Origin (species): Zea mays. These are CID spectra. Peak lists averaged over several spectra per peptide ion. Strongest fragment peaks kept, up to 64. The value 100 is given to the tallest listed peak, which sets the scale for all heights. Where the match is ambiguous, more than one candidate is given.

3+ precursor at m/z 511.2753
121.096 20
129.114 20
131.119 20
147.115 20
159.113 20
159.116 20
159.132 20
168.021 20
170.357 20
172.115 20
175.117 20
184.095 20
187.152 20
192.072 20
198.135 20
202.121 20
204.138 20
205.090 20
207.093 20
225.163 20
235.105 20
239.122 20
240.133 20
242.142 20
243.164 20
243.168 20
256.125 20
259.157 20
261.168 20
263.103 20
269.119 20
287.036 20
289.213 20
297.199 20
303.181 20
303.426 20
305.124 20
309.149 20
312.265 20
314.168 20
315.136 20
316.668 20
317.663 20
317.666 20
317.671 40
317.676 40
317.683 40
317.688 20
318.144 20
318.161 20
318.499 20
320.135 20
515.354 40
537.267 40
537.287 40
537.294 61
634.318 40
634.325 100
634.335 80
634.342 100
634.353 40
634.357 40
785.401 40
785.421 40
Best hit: LQVLEDSIPSFQR (near certain)
Elemental formula: C68H110N18O22; Calculated mass: 1530.8042 Da; Explained intensity: 17%; Cleavages seen: 6 of 12
Fragment ions:
m/z 175.117: y1
m/z 303.181: y2
m/z 537.287: y4
m/z 634.335: y5
m/z 317.671: y5++
m/z 242.142: b2
m/z 785.401: b7
m/z 309.149: y5-NH3++
m/z 129.114: imm(R)